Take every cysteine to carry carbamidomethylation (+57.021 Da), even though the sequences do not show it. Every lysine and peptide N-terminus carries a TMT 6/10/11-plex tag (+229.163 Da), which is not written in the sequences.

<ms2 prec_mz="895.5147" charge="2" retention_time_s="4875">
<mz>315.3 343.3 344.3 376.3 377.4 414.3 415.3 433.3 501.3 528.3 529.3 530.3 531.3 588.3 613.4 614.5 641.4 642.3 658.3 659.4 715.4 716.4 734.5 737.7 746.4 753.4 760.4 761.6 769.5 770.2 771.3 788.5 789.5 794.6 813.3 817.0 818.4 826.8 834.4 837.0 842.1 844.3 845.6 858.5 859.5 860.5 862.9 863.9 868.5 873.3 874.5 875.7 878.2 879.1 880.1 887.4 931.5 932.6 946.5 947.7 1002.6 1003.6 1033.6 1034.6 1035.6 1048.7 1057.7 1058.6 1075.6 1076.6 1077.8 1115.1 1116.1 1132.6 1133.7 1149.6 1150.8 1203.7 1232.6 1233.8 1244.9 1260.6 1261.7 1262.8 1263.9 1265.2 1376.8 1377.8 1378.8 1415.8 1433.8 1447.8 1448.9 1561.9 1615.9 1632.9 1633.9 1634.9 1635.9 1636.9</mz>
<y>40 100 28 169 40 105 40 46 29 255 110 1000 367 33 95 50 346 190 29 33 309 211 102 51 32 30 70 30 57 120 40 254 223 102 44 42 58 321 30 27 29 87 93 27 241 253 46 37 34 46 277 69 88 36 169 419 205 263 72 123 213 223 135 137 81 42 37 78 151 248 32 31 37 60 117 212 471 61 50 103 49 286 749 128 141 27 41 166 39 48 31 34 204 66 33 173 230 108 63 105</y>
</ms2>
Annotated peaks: {"y_1": 376.3, "y_2": 433.3, "y_3": 530.3, "y_4": 658.3, "y_5": 715.4, "y_6": 844.3, "y_7": 931.5, "y_8": 1002.6, "y_9": 1149.6, "y_11": 1376.8, "y_12": 1447.8, "b_1": 343.3, "b_2": 414.3, "b_3": 528.3, "b_4": 641.4, "b_5": 788.5, "b_6": 859.5, "b_7": 946.5, "b_8": 1075.6, "b_10": 1260.6, "b_8-H2O": 1057.7, "b_8-NH3": 1058.6, "a_1": 315.3, "a_4": 613.4, "a_5": 760.4, "a_10": 1232.6, "precursor-NH3++": 887.4, "y_1 M+1": 377.4, "b_3 M+1": 529.3, "y_3 M+1": 531.3, "b_4 M+1": 642.3}
Plausible peptides:
1. LANLFASEGQPGK (confident, 99%)
Mods: only the fixed ones | Theoretical neutral mass: 1789.0140 Da | Precursor mass error: +0.5 ppm | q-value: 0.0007 | Protein match: Ester hydrolase C11orf54 (C11orf54, Q9H0W9) | Residues: 157-169 | Organism: Homo sapiens | Peptide ends: one end was not made by the enzyme | Stretches of unproven order: none

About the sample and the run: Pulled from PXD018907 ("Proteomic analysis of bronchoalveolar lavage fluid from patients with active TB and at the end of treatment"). The sample was taken from Homo sapiens. Recorded for this sample: material: bronchoalveolar lavage fluid supernatant; mixed groups: active TB pretreatment and end of treatment in one TMT set; extract: albumin and IgG depleted, C18 StageTip fractionated peptides; fraction: fraction 8. Digest: trypsin. Note that the data were acquired on Orbitrap Fusion Lumos with CID fragmentation. Fragments were measured at unit resolution, so match them within 0.5 m/z.